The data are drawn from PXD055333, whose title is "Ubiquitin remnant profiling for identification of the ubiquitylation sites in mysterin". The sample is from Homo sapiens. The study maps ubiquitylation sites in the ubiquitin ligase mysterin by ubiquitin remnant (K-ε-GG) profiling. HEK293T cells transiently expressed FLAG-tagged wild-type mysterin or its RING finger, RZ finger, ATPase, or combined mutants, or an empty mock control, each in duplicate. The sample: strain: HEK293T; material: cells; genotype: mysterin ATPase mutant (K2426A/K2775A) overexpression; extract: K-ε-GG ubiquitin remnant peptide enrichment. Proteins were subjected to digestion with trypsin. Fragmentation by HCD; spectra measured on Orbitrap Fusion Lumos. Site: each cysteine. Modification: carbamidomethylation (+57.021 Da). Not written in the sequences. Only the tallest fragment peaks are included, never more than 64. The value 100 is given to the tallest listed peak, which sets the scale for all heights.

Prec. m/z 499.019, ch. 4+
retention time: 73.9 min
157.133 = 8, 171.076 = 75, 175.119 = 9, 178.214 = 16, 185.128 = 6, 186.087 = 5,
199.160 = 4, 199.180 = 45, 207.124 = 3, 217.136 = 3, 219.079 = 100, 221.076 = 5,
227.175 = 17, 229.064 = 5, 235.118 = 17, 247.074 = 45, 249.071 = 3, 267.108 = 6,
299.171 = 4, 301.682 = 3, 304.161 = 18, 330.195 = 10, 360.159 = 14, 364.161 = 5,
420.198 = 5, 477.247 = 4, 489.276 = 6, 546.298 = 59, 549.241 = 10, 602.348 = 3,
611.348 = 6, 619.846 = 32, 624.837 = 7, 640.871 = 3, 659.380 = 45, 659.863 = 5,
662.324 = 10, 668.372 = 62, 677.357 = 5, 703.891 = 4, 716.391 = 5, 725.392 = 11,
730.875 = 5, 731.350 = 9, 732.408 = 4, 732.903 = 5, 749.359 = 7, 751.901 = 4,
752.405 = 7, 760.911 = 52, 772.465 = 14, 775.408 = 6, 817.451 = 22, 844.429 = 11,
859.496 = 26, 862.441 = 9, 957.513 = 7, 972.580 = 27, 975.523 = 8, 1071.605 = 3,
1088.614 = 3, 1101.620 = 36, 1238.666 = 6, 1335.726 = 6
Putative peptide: DMLLANPHELSLLK[+114.0429]ER (0.99)
Theoretical neutral mass: 1992.0462 Da
Bonds covered: 14 of 15
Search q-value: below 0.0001
Protein match: Protein DDI1 homolog 2 (DDI2, Q5TDH0)
Protein positions: 140-155
Protein's organism: Homo sapiens
Stretches of unproven order: D1-M2
Assigned peaks: 157.133 int(LA-CO) | 175.119 y(1) | 185.128 int(LA) | 186.087 int(AN) | 199.180 int(LL-CO) | 207.124 int(PH-CO) | 219.079 a(2) | 227.175 int(LL) | 229.064 b(2)-H2O | 235.118 int(PH) | 247.074 b(2) | 267.108 int(HE) | 299.171 int(LAN) | 304.161 y(2) | 330.195 y(4)++ | 360.159 b(3) | 364.161 int(PHE) | 420.198 int(ANPH) | 477.247 int(PHEL) | 546.298 y(3) | 619.846 y(9)++ | 659.380 y(4) | 659.863 y(10)-NH3++ | 668.372 y(10)++ | 677.357 int(PHELSL) | 716.391 y(11)-H2O++ | 725.392 y(11)++ | 751.901 y(12)-H2O++ | 752.405 y(12)-NH3++ | 760.911 y(12)++ | 772.465 y(5) | 817.451 y(13)++ | 859.496 y(6) | 972.580 y(7) | 1101.620 y(8) | 1335.726 y(10)